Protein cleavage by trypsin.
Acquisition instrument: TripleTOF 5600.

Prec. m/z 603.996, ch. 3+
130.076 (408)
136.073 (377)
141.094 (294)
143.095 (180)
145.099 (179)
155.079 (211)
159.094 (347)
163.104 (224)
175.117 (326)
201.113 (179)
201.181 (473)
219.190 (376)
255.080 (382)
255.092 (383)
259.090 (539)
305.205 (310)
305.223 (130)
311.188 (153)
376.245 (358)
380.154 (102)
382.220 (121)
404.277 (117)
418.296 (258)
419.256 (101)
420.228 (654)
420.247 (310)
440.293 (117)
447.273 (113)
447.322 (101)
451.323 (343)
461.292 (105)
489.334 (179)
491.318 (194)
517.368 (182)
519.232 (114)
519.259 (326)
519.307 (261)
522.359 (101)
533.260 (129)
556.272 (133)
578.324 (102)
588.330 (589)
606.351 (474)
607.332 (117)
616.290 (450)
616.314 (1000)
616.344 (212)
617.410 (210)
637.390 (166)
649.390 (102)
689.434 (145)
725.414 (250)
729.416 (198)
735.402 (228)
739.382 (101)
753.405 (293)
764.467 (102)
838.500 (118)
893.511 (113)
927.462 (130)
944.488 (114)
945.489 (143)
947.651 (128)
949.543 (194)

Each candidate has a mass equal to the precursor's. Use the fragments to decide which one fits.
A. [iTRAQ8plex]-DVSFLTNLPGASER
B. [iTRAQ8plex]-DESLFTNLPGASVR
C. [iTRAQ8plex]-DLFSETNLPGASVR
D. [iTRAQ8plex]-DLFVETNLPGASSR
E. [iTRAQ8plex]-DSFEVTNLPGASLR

A, [iTRAQ8plex]-DVSFLTNLPGASER.

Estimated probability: 99%
Matched peaks: 175.117 is y1 | 519.259 is y5 | 616.314 is y6 | 944.488 is y9 | 420.247 is b1 | 519.307 is b2 | 606.351 is b3 | 753.405 is b4 | 927.462 is y9-NH3 | 588.330 is b3-H2O | 735.402 is b4-H2O | 949.543 is b6-H2O | 491.318 is a2